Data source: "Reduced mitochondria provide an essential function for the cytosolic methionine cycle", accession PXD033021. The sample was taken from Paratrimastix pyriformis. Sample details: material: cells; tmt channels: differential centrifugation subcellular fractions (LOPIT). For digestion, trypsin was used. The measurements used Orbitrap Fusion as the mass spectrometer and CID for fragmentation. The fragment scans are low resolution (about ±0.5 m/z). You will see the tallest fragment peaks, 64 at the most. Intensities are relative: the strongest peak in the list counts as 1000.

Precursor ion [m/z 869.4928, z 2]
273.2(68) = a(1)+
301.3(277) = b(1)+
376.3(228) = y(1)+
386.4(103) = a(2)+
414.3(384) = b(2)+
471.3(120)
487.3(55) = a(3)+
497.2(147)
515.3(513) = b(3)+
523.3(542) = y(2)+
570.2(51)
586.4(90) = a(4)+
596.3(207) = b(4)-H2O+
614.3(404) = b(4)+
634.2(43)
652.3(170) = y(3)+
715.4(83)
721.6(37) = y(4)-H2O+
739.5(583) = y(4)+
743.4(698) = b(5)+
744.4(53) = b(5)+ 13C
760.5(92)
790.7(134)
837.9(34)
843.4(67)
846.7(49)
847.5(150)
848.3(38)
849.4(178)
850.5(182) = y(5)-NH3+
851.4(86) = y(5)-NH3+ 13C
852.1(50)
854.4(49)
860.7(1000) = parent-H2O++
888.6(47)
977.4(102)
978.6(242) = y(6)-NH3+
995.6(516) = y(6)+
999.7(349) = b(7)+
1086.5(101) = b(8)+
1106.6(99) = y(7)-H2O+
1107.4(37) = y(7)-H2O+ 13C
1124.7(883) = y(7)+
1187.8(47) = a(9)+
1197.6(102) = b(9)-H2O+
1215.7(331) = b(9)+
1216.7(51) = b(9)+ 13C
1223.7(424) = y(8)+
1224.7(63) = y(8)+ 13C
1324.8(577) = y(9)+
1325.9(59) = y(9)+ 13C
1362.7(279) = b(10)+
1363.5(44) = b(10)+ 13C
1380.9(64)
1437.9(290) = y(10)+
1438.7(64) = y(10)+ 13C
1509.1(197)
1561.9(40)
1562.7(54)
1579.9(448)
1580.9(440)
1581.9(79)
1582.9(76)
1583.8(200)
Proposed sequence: (+229.16)-ALTVEQQSEFK(+229.16)
Certainty: near certain
Elemental formula: C72[13C]8H130N16[15N]2O24; Explained intensity: 77%; Bond coverage: 9 of 10; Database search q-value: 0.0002; Neutral mass: 1736.971 Da; Order not shown by the fragments: none